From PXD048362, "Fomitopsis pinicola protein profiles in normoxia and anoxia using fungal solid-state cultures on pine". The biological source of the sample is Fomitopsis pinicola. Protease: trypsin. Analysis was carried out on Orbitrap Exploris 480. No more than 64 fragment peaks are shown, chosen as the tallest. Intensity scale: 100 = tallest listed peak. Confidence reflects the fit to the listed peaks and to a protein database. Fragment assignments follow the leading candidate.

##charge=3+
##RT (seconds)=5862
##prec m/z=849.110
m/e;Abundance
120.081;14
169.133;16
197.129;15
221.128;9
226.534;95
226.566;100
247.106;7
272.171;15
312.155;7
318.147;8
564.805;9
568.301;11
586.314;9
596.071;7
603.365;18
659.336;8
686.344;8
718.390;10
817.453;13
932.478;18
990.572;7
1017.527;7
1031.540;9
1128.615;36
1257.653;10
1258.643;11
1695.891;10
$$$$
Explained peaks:
120.081	immonium F
247.106	b(2)-H2O
272.171	y(2)
312.155	int(PVD)
564.805	y(10)++
603.365	y(5)
718.390	y(6)
817.453	y(7)
932.478	y(8)
1031.540	y(9)
1128.615	y(10)
1257.653	y(11)
1695.891	y(15)
Putative peptide: YTVSAGTAVPVLEEPVDVDFALPR
Est. probability: 90%
PTMs: none; Elemental formula: C116H181N27O37; Explained intensity: 36%; Bonds covered: 9 of 23; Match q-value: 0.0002; Precursor neutral mass: 2544.308 Da; Residues whose order the peaks leave open: Y1-V9, P10-E13, F20-L22, P23-R24